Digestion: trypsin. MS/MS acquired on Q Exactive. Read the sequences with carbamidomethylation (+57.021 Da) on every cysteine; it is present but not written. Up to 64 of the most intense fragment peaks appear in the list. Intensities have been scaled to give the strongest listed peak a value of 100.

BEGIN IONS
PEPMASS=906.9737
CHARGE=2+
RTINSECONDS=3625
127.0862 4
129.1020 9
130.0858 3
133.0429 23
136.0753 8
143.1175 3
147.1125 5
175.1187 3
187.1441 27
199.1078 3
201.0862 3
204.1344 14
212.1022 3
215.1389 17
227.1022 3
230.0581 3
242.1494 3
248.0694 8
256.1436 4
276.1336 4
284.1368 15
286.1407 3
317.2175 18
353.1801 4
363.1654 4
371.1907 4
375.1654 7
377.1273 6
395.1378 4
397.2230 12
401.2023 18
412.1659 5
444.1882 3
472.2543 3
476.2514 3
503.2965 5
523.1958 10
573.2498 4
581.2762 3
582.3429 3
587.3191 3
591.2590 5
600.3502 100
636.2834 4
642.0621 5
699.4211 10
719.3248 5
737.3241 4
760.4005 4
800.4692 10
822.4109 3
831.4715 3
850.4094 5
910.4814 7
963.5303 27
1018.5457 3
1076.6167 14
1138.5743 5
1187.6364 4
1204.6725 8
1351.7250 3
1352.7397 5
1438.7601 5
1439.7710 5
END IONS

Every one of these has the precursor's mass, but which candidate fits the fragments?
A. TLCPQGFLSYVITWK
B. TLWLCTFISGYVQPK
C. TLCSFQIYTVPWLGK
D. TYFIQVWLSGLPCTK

Answer C: TLCSFQIYTVPWLGK.

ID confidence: firm
Peak annotations: 600.3502 -> y5 | 187.1441 -> a2 | 963.5303 -> y8 | 133.0429 -> immonium C(cam) | 317.2175 -> y3 | 215.1389 -> b2 | 284.1368 -> PW internal | 1076.6167 -> y9 | 204.1344 -> y2 | 397.2230 -> PWL internal | 523.1958 -> CSFQ internal | 800.4692 -> y7 | 699.4211 -> y6 | 129.1020 -> y1-H2O | 1204.6725 -> y10 | 136.0753 -> immonium Y | 248.0694 -> CS internal | 375.1654 -> b3 | 377.1273 -> CSF-H2O internal | 147.1125 -> y1 | 719.3248 -> b6-H2O | 1439.7710 -> y12 13C | 503.2965 -> y4 | 591.2590 -> b5-H2O | 1352.7397 -> y11 13C | 850.4094 -> b7 | 1438.7601 -> y12 | 363.1654 -> SFQ internal | 276.1336 -> FQ internal | 1187.6364 -> y10-NH3 | 256.1436 -> PW-CO internal | 395.1378 -> CSF internal | 737.3241 -> b6 | 242.1494 -> QI internal | 1351.7250 -> y11 | 476.2514 -> SFQI internal | 230.0581 -> CS-H2O internal | 822.4109 -> a7 | 444.1882 -> b4-H2O | 130.0858 -> y1-NH3